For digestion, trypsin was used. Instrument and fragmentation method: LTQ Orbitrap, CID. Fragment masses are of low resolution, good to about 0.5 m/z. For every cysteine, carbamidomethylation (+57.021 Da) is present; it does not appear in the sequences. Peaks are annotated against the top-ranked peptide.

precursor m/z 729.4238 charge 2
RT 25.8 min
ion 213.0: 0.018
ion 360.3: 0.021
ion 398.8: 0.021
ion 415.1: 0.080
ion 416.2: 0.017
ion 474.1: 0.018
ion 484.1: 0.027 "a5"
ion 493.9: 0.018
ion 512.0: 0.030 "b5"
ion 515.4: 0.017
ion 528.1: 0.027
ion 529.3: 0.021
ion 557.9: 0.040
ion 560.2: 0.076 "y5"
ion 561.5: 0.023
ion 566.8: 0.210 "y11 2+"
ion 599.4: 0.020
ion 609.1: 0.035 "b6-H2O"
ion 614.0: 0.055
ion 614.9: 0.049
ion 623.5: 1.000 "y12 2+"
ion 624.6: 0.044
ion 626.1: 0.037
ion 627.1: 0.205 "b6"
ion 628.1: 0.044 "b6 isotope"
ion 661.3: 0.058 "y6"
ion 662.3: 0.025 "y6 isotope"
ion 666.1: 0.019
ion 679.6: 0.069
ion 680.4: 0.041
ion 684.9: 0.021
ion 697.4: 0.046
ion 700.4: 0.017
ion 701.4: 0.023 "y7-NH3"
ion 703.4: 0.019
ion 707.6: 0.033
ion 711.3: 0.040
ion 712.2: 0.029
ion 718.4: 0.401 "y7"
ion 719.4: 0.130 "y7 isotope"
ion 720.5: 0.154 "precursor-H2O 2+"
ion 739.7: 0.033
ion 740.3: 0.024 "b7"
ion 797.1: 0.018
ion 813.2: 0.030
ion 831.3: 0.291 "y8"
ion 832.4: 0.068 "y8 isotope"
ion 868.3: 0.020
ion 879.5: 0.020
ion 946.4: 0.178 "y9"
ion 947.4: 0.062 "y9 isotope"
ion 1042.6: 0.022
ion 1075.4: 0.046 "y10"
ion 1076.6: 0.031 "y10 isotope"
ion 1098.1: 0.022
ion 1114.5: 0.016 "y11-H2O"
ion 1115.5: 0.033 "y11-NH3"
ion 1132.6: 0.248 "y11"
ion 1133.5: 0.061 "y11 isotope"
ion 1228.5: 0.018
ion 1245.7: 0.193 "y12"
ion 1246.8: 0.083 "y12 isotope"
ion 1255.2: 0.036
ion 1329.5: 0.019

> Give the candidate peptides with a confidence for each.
{"VILGEDIGTTVRGK": "99%"}

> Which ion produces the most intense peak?
The ion y12 2+ accounts for m/z 623.5: the last 12 residues (LGEDIGTTVRGK), charge 2+.

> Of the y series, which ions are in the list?
y5, y6, y7, y8, y9, y10, y11 and y12.

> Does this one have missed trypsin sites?
1, located after R12.

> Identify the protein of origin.
Uridylate kinase (pyrH, A0A2T5IKA7), residues 227 to 240.